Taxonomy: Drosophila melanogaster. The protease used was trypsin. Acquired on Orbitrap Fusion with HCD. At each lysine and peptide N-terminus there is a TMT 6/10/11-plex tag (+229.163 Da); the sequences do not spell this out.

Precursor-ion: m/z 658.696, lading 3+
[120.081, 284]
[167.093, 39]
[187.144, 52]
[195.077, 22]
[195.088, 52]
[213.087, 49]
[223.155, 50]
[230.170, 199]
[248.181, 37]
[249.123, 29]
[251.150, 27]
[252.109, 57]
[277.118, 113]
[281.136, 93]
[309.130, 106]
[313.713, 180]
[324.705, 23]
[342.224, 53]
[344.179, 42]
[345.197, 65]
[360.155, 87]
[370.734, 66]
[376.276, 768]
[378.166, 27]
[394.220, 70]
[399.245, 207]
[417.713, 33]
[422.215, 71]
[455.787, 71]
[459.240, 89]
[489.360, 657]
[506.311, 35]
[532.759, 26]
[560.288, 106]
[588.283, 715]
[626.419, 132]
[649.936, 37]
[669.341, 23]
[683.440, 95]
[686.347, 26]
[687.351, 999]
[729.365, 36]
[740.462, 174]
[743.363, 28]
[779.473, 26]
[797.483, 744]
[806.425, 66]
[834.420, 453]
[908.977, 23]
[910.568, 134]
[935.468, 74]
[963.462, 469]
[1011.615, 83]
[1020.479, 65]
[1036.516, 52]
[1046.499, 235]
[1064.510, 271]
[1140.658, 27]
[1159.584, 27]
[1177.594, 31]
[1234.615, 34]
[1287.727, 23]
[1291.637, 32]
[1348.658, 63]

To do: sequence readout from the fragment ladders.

Precursor at m/z 658.696 and 3+, hence neutral mass 1973.066 Da.

y ions, from the C-terminus, starting at water plus a proton (19.018):
y1 376.276: +357.258 = K(+229.16)
y2 489.360: +113.084 = L/I
y3 626.419: +137.059 = H
y4 683.440: +57.021 = G
y5 740.462: +57.022 = G
y6 797.483: +57.021 = G
y7 910.568: +113.085 = L/I
y8 1011.615: +101.047 = T
y9 1140.658: +129.043 = E
y10 1287.727: +147.069 = F
What is left from the last y ion to MH+: 686.35 = an unread stretch

b ladder, read from the N-terminal end, beginning with a proton (1.007):
b1 345.197: +344.190 = D with the terminal +229.16
b2 459.240: +114.043 = N
b3 588.283: +129.043 = E
b4 687.351: +99.068 = V
b5 834.420: +147.069 = F
b6 963.462: +129.042 = E
b7 1064.510: +101.048 = T
b8 1177.594: +113.084 = L/I
b9 1234.615: +57.021 = G
b10 1291.637: +57.022 = G
b11 1348.658: +57.021 = G
The gap from the last b ion to the whole peptide (MH+, less water) is 607.40, which corresponds to an unread stretch

DNEVFETIGGGHIK, calculated mass 1973.062 Da, is the peptide that was matched. Telling L from I takes more than these masses.

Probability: 99%
Explained peaks: 376.276 is y1+, 489.360 is y2+, 626.419 is y3+, 313.713 is y3++, 683.440 is y4+, 342.224 is y4++, 740.462 is y5+, 370.734 is y5++, 797.483 is y6+, 399.245 is y6++, 910.568 is y7+, 455.787 is y7++, 1011.615 is y8+, 506.311 is y8++, 1140.658 is y9+, 1287.727 is y10+, 345.197 is b1+, 459.240 is b2+, 588.283 is b3+, 687.351 is b4+, 834.420 is b5+, 963.462 is b6+, 1064.510 is b7+, 1177.594 is b8+, 1234.615 is b9+, 1291.637 is b10+, 1348.658 is b11+, 743.363 is b12++, 669.341 is b4-H2O+, 1046.499 is b7-H2O+, 1159.584 is b8-H2O+, 560.288 is a3+, 806.425 is a5+, 935.468 is a6+, 1036.516 is a7+, 167.093 is int(GH-CO), 195.088 is int(GH), 223.155 is int(HI-CO), 249.123 is int(FE-CO), 251.150 is int(HI), 252.109 is int(GGH), 277.118 is int(FE), 309.130 is int(GGGH), 344.179 is int(ETI), 360.155 is int(FET-H2O), 378.166 is int(FET), 120.081 is imm F, 230.170 is intact tag